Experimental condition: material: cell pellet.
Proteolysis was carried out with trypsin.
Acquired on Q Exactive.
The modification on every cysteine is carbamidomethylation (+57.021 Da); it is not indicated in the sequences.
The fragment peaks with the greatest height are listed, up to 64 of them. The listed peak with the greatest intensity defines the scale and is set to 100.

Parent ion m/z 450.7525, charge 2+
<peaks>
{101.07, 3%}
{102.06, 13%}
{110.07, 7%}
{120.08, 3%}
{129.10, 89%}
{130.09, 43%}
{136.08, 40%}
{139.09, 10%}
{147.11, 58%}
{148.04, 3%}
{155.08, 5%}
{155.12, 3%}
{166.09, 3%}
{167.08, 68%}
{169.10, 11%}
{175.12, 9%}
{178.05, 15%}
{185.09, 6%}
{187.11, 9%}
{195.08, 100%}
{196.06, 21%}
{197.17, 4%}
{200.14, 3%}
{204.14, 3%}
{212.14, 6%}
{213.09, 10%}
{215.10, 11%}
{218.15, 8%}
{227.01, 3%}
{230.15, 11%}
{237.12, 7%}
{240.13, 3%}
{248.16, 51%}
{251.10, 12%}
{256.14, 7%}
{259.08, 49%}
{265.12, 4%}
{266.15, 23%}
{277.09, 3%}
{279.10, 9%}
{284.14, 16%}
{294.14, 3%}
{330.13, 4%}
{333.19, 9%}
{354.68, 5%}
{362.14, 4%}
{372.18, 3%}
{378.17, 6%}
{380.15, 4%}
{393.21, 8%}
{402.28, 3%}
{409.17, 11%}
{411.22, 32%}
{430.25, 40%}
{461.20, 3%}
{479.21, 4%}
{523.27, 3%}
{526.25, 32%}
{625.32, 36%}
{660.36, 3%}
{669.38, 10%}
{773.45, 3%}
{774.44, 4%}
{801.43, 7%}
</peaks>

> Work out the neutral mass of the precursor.
Subtract 1.00728 from the m/z and multiply the result by 2: 899.490 Da.

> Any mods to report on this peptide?
The answer is no.

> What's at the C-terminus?
That is lysine (K).

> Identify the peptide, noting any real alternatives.
VDQKPWK
Assignment confidence: strong

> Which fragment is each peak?
147.11: y_1, 333.19: y_2, 430.25: y_3, 801.43: y_6, 215.10: b_2, 129.10: y_1-H2O, 130.09: y_1-NH3, 669.38: y_5-NH3, 187.11: a_2, 101.07: imm Q

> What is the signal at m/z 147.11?
Ion: y_1. m/z: 147.11. Corresponds to the last residue (K), charge 1+.